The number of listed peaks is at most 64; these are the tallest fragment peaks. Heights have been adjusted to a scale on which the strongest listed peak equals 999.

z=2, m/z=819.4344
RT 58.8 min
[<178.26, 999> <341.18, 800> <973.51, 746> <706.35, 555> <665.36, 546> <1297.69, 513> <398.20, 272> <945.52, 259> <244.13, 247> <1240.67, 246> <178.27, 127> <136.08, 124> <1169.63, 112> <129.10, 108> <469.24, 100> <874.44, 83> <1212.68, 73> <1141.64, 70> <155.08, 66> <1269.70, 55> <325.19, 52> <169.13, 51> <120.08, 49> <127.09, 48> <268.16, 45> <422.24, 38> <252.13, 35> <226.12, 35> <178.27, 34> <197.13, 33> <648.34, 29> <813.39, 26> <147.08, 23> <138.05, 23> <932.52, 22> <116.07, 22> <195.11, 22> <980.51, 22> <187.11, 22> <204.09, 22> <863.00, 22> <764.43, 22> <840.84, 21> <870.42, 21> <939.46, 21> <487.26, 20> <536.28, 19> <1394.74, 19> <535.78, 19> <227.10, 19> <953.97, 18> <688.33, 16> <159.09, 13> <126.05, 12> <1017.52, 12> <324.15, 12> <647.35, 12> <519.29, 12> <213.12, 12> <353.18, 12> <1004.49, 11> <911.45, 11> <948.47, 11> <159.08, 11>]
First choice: SIRSFDPAVPVAGPPQ, firm
Mods: none; Molecular formula: C74H116N20O22; Theoretical neutral mass: 1636.8573 Da; Mass error: -1.9 ppm; Neutral mass: 1636.854 Da; Order taken from the database: S1-D6, P7-A8
Interpreted peaks: immonium F 120.08, internal GP-CO 127.09, y1 147.08, internal GP 155.08, internal VP-CO 169.13, internal PP 195.11, internal VP 197.13, y2-H2O 226.12, y2-NH3 227.10, y2 244.13, internal GPP 252.13, internal PAV 268.16, y3-NH3 324.15, internal PVAG 325.19, y3 341.18, y4 398.20, internal PVAGP 422.24, y5 469.24, b9^2+ 487.26, internal PVAGPP 519.29, b10^2+ 535.78, b10^2+ iso1 536.28, y7-NH3 648.34, y7 665.36, b6 706.35, y8 764.43, b8 874.44, y10 932.52, a9 945.52, b9 973.51, a11 1141.64, b11 1169.63, a12 1212.68, b12 1240.67, a13 1269.70, b13 1297.69, b14 1394.74

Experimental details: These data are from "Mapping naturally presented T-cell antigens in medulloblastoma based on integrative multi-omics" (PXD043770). This one is from Homo sapiens. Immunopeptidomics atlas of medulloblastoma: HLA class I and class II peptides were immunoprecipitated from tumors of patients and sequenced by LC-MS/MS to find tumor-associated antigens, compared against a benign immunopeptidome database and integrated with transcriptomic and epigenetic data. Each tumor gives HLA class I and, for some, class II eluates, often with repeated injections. Recorded for this sample: material: brain tumor tissue; clinical group: medulloblastoma; extract: HLA class II immunoprecipitation (Tü39 and L243). The peptides were measured without protease digestion. Acquisition: HCD on Orbitrap Fusion Lumos.